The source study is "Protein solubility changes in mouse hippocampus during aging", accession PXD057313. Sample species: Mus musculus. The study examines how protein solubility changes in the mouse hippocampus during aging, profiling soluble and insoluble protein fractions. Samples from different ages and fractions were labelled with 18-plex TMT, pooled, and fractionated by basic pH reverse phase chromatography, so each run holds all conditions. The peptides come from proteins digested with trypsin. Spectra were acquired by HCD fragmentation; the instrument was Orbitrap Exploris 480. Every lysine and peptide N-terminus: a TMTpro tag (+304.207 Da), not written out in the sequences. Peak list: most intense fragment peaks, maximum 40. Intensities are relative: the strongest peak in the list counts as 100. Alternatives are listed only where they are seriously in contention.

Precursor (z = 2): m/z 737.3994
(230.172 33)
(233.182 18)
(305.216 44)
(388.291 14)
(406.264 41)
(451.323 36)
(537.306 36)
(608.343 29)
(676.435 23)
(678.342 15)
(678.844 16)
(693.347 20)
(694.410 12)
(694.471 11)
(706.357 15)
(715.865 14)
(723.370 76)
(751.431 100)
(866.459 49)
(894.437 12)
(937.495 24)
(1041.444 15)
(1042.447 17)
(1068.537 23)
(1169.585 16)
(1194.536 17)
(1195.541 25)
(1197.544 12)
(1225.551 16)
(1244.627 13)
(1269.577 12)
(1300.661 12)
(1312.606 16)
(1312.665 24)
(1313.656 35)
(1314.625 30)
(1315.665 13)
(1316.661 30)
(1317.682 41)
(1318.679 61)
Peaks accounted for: {"y1 +K": 451.323, "y3 +NE": 694.410, "y4 +G": 751.431, "y5 +D": 866.459, "y6 +A": 937.495, "y7 +M": 1068.537, "b1 +T": 406.264, "b2 +M": 537.306, "b3 +A": 608.343, "b4 +D": 723.370, "b6 +GN": 894.437, "whole tag": 305.216}
Proposed sequence: TMADGNEK (0.99)
Chemical formula: C49[13C]14H106N12[15N]4O21S | Cleavages seen: 7 of 7 | From protein: 14-3-3 protein eta (Ywhah, P68510) | Location: 70-77 | Organism: Mus musculus